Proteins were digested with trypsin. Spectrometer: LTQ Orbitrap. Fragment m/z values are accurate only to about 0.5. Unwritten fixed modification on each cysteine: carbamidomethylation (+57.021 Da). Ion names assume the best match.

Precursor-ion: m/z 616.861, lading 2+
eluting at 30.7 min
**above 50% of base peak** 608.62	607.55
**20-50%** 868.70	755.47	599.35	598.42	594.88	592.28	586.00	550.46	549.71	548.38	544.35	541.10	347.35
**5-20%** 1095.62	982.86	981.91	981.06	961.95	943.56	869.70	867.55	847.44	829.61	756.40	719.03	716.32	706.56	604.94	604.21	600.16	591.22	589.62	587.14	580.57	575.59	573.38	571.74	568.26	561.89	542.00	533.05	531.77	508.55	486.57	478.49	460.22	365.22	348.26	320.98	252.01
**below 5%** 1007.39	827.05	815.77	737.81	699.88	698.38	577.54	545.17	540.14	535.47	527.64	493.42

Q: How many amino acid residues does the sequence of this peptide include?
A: Peptide length = 10 residues.

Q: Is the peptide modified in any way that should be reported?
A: Yes - a heavy SILAC label on R7 and a heavy SILAC label on K10.

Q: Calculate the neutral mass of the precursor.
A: The neutral mass is 1231.707 Da, from (m/z − 1.00728) × 2.

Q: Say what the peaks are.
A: y4 (527.64) | y6 +EV (755.47) | y9 +NLI (1095.62) | y9 2+ (548.38) | b2 +HN (252.01) | b4 +LI (478.49) | b5 +E (607.55) | b6 +V (706.56) | b9 2+ +R(+6)PD (541.10) | b3-H2O or y3-H2O (347.35) | y3 or b3 (365.22) | y7 or b7 (868.70) | y6 13C (756.40)

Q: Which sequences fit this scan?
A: HNLIEVR(+6)PDK(+6), almost certain, 99%

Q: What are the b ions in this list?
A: b2, b4, b5, b6 and b9.

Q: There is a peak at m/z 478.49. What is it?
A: m/z 478.49 is assigned as b4, that is, the first 4 residues (HNLI), charge 1+.

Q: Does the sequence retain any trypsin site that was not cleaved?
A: It has none.